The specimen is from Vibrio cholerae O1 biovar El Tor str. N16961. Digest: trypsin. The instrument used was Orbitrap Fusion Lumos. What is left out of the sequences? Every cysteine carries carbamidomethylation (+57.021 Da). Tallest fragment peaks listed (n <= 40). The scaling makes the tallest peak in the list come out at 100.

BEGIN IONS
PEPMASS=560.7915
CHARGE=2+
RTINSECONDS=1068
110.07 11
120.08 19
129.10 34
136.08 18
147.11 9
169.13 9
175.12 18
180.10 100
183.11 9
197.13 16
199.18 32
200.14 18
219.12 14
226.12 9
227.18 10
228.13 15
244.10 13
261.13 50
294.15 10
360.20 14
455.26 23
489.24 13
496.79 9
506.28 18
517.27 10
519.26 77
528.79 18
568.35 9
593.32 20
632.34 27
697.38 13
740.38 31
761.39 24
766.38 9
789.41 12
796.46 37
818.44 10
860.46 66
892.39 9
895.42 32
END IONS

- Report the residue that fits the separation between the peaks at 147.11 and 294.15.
  The distance between the peaks is 147.04, which fits the residue mass of methionine (M) with oxidation, 147.04.

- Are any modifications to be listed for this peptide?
  Yes, specifically oxidation on M2 and oxidation on M8.

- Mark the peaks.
  147.11 is y1; 294.15 is y2; 519.26 is y4; 632.34 is y5; 761.39 is y6; 860.46 is y7; 261.13 is b2; 360.20 is b3; 489.24 is b4; 129.10 is y1-H2O; 455.26 is y4-CH4SO; 568.35 is y5-CH4SO; 796.46 is y7-CH4SO; 197.13 is b2-CH4SO; 528.79 is precursor-CH4SO²⁺

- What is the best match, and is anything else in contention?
  LM[Oxidation]VELPQM[Oxidation]K
Conf.: 0.99

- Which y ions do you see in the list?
  y1, y2, y4, y5, y6 and y7.

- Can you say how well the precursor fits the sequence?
  By calculation the m/z is 560.7907, which means an error of +1.5 ppm.